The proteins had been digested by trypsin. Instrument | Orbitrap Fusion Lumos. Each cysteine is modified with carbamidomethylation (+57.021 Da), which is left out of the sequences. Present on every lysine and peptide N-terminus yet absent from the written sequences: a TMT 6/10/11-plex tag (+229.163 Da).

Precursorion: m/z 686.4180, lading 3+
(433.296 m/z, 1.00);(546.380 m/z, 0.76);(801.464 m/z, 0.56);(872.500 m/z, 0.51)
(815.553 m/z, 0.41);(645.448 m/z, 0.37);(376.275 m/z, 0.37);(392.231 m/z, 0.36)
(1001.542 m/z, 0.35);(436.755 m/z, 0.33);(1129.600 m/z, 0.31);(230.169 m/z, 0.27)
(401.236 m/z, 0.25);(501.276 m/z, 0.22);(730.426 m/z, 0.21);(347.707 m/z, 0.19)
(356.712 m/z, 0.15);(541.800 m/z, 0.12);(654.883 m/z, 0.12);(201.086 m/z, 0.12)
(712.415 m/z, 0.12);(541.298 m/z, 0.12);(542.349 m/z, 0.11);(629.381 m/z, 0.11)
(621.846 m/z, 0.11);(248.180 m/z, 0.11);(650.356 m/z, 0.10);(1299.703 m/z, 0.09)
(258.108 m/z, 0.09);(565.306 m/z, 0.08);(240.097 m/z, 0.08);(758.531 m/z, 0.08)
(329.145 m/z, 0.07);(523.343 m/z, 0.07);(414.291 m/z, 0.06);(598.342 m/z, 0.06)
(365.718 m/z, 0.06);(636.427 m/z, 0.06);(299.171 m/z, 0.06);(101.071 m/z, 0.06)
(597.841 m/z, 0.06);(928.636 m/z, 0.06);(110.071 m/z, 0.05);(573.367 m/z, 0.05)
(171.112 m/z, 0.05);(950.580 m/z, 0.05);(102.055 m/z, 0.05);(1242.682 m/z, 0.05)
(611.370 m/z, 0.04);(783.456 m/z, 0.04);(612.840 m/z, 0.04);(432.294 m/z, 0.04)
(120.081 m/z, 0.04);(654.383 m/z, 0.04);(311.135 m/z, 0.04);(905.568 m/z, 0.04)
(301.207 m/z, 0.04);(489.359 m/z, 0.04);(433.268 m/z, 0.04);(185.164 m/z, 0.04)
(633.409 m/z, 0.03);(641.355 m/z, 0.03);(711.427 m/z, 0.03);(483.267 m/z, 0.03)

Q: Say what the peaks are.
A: imm Q at 101.071 | imm E at 102.055 | int(IG) at 171.112 | int(AE) at 201.086 | intact tag at 230.169 | int(EQ-H2O) at 240.097 | int(EQ) at 258.108 | int(QIG) at 299.171 | b1+ at 301.207 | int(AEQ-H2O) at 311.135 | int(AEQ) at 329.145 | y1+ at 376.275 | b2+ at 414.291 | y2+ at 433.296 | b3+ at 542.349 | y3+ at 546.380 | b4-H2O+ at 611.370 | b4+ at 629.381 | y4+ at 645.448 | b5-H2O+ at 712.415 | b5+ at 730.426 | y5+ at 758.531 | b6-H2O+ at 783.456 | b6+ at 801.464 | y6+ at 815.553 | b7+ at 872.500 | y7+ at 928.636 | b8+ at 1001.542 | b9+ at 1129.600 | b10+ at 1242.682 | b11+ at 1299.703

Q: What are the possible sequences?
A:
1. ALQSTAAEQIGLVLGK | 99%